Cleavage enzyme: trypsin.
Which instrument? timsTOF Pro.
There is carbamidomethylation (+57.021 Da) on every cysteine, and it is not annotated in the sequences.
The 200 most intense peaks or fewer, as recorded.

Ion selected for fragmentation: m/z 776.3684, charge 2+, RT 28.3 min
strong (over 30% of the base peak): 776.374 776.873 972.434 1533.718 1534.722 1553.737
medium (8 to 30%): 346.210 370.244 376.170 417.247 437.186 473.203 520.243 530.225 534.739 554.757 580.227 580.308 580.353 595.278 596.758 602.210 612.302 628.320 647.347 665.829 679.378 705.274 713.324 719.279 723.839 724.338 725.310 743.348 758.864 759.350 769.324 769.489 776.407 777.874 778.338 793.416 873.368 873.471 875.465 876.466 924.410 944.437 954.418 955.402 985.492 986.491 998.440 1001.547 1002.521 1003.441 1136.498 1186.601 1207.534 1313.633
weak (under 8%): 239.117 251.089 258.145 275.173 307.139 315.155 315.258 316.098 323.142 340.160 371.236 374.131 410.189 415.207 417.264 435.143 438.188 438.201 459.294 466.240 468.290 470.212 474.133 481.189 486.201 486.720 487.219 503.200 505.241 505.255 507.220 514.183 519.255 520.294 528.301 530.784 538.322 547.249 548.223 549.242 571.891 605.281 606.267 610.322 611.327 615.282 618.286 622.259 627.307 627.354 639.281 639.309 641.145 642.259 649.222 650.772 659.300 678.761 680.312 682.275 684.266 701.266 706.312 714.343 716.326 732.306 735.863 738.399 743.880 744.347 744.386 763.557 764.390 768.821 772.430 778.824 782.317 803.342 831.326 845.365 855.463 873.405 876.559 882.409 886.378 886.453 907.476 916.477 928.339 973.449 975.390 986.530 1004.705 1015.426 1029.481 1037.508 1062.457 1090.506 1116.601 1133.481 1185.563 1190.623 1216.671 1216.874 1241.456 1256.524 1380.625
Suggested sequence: HTQMFNNVYAAQK
Certainty: almost certain
Mods: none
Theoretical neutral mass: 1550.7300 Da
Intensity explained: 23%
Backbone bonds with an ion: 9 of 12
Observed mass: 1550.722 Da
What each peak is: 239.117 = b2; 258.145 = y2-17; 275.173 = y2; 346.210 = y3; 417.247 = y4; 437.186 = b7^2; 481.189 = b4-17; 486.720 = b8^2; 487.219 = b8^2 isotope; 519.255 = y9-17^2; 580.308 = y5; 639.281 = b11^2; 679.378 = y6; 776.374 = precursor^2; 776.873 = precursor^2 isotope; 793.416 = y7; 873.368 = b7; 907.476 = y8; 944.437 = a8; 954.418 = b8-18; 955.402 = b8-17; 972.434 = b8; 1037.508 = y9-17; 1185.563 = y10; 1313.633 = y11